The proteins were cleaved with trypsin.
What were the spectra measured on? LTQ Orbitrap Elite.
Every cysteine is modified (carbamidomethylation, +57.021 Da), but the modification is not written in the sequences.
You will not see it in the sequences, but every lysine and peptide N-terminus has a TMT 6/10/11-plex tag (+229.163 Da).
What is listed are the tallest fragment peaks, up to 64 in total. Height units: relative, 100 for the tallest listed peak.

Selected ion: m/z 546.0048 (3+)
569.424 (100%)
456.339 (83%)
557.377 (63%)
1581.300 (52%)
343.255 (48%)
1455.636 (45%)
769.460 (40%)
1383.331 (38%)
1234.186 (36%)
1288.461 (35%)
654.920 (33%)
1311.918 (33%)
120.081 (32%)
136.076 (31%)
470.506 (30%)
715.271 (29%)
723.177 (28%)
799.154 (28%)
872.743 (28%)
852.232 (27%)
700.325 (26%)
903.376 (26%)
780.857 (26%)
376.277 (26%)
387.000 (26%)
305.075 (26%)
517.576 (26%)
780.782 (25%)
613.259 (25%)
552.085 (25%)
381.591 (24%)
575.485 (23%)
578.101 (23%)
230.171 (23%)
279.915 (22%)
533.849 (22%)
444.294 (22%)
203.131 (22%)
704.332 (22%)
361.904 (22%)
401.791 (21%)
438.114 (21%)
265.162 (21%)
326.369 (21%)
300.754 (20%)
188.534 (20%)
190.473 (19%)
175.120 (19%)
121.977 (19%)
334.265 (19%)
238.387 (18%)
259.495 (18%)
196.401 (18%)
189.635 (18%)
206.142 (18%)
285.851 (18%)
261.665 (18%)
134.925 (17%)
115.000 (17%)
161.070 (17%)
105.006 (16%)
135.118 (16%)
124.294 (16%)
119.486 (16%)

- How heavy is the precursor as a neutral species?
  1634.993 Da, from (m/z − 1.00728) × 3.

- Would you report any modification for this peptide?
  Negative.

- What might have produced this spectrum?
  LLLPSNPDIGVLR 99%

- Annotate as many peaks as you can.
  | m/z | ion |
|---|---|
| 175.120 | y1 |
| 230.171 | intact tag |
| 343.255 | b1 |
| 444.294 | y4 |
| 456.339 | b2 |
| 557.377 | y5 |
| 569.424 | b3 |
| 769.460 | y7 |

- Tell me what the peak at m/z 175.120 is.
  The peak at m/z 175.120 is assigned to y1, which represents the last residue (R), charge 1+.

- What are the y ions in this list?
  y1, y4, y5 and y7.

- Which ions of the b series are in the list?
  b1, b2 and b3.